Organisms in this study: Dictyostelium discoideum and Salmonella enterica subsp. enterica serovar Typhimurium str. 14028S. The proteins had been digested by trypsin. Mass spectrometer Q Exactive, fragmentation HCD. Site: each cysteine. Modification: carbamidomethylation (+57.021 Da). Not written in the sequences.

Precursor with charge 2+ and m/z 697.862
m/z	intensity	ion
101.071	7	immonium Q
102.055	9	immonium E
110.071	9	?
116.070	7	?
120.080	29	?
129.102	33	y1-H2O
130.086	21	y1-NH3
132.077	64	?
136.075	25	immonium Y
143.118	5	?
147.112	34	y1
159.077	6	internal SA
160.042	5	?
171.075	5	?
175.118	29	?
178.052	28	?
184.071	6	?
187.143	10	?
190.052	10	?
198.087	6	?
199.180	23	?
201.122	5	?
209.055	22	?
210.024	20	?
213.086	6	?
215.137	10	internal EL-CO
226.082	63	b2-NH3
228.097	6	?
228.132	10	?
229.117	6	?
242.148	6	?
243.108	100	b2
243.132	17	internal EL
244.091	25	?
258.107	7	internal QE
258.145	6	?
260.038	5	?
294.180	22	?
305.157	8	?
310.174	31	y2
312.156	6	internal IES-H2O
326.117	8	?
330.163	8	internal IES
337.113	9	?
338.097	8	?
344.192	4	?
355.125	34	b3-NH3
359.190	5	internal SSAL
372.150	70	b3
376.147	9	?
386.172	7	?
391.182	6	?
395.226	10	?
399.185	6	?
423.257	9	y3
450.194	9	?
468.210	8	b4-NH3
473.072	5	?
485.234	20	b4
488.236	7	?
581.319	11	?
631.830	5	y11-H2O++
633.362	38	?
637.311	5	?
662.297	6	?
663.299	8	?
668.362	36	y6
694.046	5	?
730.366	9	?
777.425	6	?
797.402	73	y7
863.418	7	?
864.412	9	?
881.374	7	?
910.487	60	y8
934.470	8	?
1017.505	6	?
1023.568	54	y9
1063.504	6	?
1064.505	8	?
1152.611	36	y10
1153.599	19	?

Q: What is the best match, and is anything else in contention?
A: NQELIESSALYK 0.99

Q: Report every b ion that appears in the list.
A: b2, b3 and b4.

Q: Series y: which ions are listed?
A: y1, y2, y3, y6, y7, y8, y9 and y10.

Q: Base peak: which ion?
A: The annotation at m/z 243.108 is b2, which stands for the first 2 residues (NQ), charge 1+.

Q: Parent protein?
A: Myosin-J heavy chain (myoJ, P54697, Dictyostelium discoideum), residues 1626 to 1637.